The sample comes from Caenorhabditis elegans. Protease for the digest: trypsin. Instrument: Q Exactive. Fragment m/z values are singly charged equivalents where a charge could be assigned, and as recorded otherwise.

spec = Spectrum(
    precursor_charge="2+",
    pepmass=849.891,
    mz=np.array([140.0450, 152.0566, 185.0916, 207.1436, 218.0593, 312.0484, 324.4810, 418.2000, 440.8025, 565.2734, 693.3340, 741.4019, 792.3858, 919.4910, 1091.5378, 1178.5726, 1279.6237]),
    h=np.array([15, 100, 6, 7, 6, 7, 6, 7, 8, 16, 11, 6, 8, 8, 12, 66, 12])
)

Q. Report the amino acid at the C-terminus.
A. R (arginine).

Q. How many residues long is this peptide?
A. Residues: 15.

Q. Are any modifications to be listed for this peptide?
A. Yes, the peptide has carbamidomethylation on C2.

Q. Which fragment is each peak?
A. 418.20 = y3+ +ENR | 565.27 = y4+ +F | 693.33 = y5+ +Q | 919.49 = y7+ +II | 1091.54 = y9+ +GD | 1178.57 = y10+ +S | 1279.62 = y11+ +T | 218.06 = b2+ +GC[Carbamidomethyl]

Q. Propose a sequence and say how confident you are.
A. GC[Carbamidomethyl]TTTSGDIIQFENR (99%)

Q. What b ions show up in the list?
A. b2.

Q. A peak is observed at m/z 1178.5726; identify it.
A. The peak at m/z 1178.5726 is the ion y10+, which here means the last 10 residues (SGDIIQFENR), charge 1+.